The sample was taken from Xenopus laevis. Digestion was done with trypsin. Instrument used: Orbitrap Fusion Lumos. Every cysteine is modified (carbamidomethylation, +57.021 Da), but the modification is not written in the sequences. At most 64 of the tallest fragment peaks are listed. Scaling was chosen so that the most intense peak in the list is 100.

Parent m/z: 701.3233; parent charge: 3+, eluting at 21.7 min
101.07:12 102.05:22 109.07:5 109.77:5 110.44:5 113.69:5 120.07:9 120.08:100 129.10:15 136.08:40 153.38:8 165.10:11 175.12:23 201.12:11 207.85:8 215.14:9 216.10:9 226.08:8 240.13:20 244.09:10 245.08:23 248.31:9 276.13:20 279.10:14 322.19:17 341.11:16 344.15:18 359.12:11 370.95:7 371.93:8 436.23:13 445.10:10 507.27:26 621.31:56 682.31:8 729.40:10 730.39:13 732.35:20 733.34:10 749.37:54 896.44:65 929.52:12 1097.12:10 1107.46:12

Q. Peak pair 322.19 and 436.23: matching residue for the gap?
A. Difference 114.04, in line with asparagine (N) (residue mass 114.04).

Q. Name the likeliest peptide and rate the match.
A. EKNEQAYDEVFQNANFR
Est. probability: 99%

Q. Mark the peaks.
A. 120.08: immonium F, 896.44: y7, 621.31: y5, 749.37: y6, 136.08: immonium Y, 507.27: y4, 175.12: y1, 245.08: int(DE), 102.05: a1, 276.13: int(FQ), 732.35: y6-17, 240.13: b2-18, 344.15: int(DEV), 322.19: y2, 279.10: int(YD), 436.23: y3, 101.07: immonium Q, 1107.46: b9, 244.09: int(NE), 216.10: int(NE-28), 682.31: b6-18, 226.08: int(NE-18)

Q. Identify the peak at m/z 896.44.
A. For m/z 896.44, the assignment is y7: the last 7 residues (FQNANFR), charge 1+.